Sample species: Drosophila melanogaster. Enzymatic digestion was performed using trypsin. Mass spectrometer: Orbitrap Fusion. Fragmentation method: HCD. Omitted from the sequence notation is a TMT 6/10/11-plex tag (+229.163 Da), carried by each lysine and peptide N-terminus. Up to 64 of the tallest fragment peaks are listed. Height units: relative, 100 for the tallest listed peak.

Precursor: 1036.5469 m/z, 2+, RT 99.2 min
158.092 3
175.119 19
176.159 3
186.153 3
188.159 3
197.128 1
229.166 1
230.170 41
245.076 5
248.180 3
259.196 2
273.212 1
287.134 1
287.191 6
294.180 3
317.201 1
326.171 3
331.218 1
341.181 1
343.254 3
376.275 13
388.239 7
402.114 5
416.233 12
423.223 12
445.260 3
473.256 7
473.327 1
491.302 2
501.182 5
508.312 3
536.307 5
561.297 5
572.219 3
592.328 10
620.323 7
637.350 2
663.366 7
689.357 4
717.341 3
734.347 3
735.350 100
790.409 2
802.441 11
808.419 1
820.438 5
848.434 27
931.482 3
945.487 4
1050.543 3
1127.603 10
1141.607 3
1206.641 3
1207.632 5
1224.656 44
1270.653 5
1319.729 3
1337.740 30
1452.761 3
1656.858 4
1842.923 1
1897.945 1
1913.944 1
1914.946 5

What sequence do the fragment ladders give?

The precursor ion (m/z 1036.5469, charge 2+) has a neutral mass of 2071.079 Da.

The y series is read from the C-terminus and starts from water plus a proton (19.018):
y1 175.119: +156.101 = R
y? 561.297: +386.178 = a gap that this step does not resolve
y? 689.357: +128.060 = Q
y? 802.441: +113.084 = L/I
y? 931.482: +129.041 = E
y? 1127.603: +196.121 = a mass that would fit P + V
y? 1224.656: +97.053 = P
y? 1337.740: +113.084 = L/I
y? 1452.761: +115.021 = D
y? 1656.858: +204.097 = a mass that would fit F + G
How far from the last y ion to MH+? 415.23 = a mass that would fit W, or A + D, or E + G, after taking off the terminal +229.16

b ladder as read from the N-terminus, with a proton (1.007) as the base:
b1 287.191: +286.184 = G with the terminal +229.16
b2 416.233: +129.042 = E
b3 473.256: +57.023 = G
b4 620.323: +147.067 = F
b5 735.350: +115.027 = D
b6 848.434: +113.084 = L/I
b7 945.487: +97.053 = P
b9 1141.607: +196.120 = a mass that would fit P + V
b10 1270.653: +129.046 = E

These singly charged ions give only part of the sequence: GEGFDLP[196.120 Da]ELQ[386.178 Da]R. Read L as L or I.

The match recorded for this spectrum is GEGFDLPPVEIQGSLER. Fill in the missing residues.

- PV: calculated 196.121, observed 196.120
- GSLE: calculated 386.180, observed 386.178
Whole peptide: calculated 2071.079 Da, measured 2071.079.

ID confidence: 99%
Peak assignments: y1 +R = 175.12 | y5 = 561.30 | y6 +Q = 689.36 | y7 +I = 802.44 | y8 +E = 931.48 | y10 +PV = 1127.60 | y11 +P = 1224.66 | y12 +L = 1337.74 | y13 +D = 1452.76 | y15 +GF = 1656.86 | b1 +G = 287.19 | b2 +E = 416.23 | b3 +G = 473.26 | b4 +F = 620.32 | b5 +D = 735.35 | b6 +L = 848.43 | b7 +P = 945.49 | b9 +PV = 1141.61 | b10 +E = 1270.65 | y1-NH3 = 158.09 | y2-NH3 = 287.13 | y11-H2O = 1206.64 | y11-NH3 = 1207.63 | y12-H2O = 1319.73 | b5-H2O = 717.34 | a1 = 259.20 | a2 = 388.24 | a3 = 445.26 | a4 = 592.33 | a6 = 820.44 | internal PV = 197.13 | internal PPV = 294.18 | internal DLP = 326.17 | internal DLPP = 423.22 | internal PPVEI = 536.31 | whole tag = 230.17